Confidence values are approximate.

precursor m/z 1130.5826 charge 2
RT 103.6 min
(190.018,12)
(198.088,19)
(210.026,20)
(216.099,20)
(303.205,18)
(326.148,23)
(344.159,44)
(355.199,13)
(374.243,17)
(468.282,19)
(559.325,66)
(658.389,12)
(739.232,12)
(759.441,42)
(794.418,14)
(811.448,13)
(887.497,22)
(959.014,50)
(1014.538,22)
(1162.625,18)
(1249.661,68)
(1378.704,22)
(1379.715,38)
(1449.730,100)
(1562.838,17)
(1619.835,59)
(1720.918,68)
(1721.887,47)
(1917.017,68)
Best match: NTQPVTGIAESFQQTVGQAGVK
Certainty: 99%
Modified residues: none | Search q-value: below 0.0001 | Neutral mass: 2259.151 Da | Order taken from the database: N1-T2, P4-T6, F12-Q13, G17-Q18, G20-K22
Explained peaks: 303.205 (y3), 374.243 (y4), 559.325 (y6), 658.389 (y7), 759.441 (y8), 887.497 (y9), 1162.625 (y11), 1249.661 (y12), 1378.704 (y13), 1449.730 (y14), 1562.838 (y15), 1619.835 (y16), 1917.017 (y19), 959.014 (y19²⁺), 216.099 (b2), 344.159 (b3), 1014.538 (y20-NH3²⁺), 198.088 (b2-H2O), 326.148 (b3-H2O), 794.418 (b8-NH3), 355.199 (internal-PVTG), 468.282 (internal-PVTGI)

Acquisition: The proteins had been digested by trypsin. The spectra were recorded on Q Exactive.